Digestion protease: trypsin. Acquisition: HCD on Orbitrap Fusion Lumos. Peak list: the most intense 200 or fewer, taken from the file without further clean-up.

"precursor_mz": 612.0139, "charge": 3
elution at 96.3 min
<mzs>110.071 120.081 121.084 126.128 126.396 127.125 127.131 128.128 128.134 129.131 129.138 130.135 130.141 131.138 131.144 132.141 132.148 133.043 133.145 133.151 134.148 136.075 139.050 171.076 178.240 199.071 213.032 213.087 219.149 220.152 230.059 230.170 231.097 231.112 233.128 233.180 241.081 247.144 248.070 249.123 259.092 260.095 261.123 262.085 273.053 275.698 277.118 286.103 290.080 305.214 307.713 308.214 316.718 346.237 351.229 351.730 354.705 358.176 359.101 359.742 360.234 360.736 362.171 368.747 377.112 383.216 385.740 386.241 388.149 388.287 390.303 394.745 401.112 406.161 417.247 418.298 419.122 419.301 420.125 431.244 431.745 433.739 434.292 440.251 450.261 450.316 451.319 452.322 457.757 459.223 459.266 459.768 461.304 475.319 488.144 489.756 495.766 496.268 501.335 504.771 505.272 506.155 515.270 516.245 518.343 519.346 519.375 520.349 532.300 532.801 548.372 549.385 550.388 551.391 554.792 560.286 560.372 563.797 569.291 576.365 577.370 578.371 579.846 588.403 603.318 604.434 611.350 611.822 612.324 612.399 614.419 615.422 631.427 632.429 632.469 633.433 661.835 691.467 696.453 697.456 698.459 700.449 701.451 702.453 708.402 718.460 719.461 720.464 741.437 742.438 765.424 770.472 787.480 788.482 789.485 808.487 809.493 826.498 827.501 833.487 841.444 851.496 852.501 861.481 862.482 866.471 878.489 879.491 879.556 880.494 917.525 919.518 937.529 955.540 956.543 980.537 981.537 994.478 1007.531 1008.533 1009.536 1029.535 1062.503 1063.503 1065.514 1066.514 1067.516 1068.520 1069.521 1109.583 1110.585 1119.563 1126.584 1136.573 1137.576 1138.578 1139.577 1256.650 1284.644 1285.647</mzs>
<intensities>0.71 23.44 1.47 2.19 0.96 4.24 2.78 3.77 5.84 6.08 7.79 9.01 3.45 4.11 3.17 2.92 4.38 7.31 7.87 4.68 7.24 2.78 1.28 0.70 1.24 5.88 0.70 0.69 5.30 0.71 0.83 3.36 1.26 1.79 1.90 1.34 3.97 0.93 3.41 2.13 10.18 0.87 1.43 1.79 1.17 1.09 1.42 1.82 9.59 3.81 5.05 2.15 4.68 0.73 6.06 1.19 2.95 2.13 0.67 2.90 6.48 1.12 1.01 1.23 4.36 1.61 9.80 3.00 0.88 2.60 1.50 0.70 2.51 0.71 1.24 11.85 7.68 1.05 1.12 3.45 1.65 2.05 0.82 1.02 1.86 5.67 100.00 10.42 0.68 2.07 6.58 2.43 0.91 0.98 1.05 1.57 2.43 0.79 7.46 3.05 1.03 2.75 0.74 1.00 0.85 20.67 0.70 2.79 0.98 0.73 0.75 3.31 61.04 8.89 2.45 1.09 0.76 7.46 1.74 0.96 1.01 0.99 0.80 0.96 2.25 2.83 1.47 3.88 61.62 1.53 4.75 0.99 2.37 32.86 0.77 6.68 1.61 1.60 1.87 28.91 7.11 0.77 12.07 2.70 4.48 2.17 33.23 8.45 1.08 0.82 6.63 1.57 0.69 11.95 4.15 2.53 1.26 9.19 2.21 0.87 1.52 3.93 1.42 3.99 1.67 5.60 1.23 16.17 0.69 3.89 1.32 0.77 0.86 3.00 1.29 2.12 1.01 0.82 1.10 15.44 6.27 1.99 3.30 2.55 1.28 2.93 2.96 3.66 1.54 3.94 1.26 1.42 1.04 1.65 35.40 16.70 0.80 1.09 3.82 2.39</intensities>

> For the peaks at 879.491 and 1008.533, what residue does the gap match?
gap=129.042; residue=glutamate (E); residue mass=129.043

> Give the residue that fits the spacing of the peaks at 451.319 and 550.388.
They sit 99.069 apart, and that matches valine (V) (residue mass 99.068).

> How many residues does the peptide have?
10 amino acid residues.

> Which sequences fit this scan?
[TMTpro]-LTLSC[Carbamidomethyl]EEFVK[TMTpro]
Conf.: almost certain
Other contenders: none

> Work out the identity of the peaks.
451.319,y1
550.388,y2
1137.576,b7
719.461,b4
632.429,b3
697.456,y3
120.081,imm F
519.346,b2
1138.578,b7 isotope
879.491,b5
1008.533,b6
701.451,b4-H2O
418.298,b1
452.322,y1 isotope
259.092,internal-EE
290.080,internal-C[Carbamidomethyl]E
826.498,y4
130.135,reporter ion
551.391,y2 isotope
720.464,b4 isotope
133.145,reporter ion
129.138,reporter ion
419.122,internal-C[Carbamidomethyl]EE
501.335,b2-H2O
133.043,imm C(cam)
134.148,reporter ion
698.459,y3 isotope
633.433,b3 isotope
1009.536,b6 isotope
129.131,reporter ion
128.134,reporter ion
219.149,internal-FV-CO
614.419,b3-H2O
133.151,reporter ion
132.148,reporter ion
377.112,internal-SC[Carbamidomethyl]E
127.125,reporter ion
131.138,reporter ion
861.481,b5-H2O
241.081,internal-EE-H2O
1109.583,a7
851.496,a5
880.494,b5 isotope
1284.644,b8
305.214,intact tag
128.128,reporter ion
130.141,reporter ion
248.070,internal-SC[Carbamidomethyl]
131.144,reporter ion
955.540,y5
132.141,reporter ion
604.434,a3
520.349,b2 isotope
127.131,reporter ion
506.155,internal-SC[Carbamidomethyl]EE
702.453,b4-H2O isotope
808.487,y4-H2O
401.112,internal-C[Carbamidomethyl]EE-H2O
1285.647,b8 isotope
827.501,y4 isotope
126.128,reporter ion
249.123,internal-EF-CO
980.537,a6
262.085,internal-C[Carbamidomethyl]E-CO
862.482,b5-H2O isotope
691.467,a4
390.303,a1
121.084,imm F isotope
1119.563,b7-H2O
277.118,internal-EF
852.501,a5 isotope
956.543,y5 isotope
231.097,internal-EE-CO
809.493,y4-H2O isotope
1110.585,a7 isotope
420.125,internal-C[Carbamidomethyl]EE isotope
1256.650,a8
275.698,y2 2+
419.301,b1 isotope
981.537,a6 isotope
615.422,b3-H2O isotope
247.144,internal-FV
388.149,internal-EEF-H2O
260.095,internal-EE isotope
937.529,y5-H2O
230.059,internal-SC[Carbamidomethyl]-H2O
434.292,y1-NH3
1139.577,b7 2nd isotope
406.161,internal-EEF
220.152,internal-FV-CO isotope
359.101,internal-SC[Carbamidomethyl]E-H2O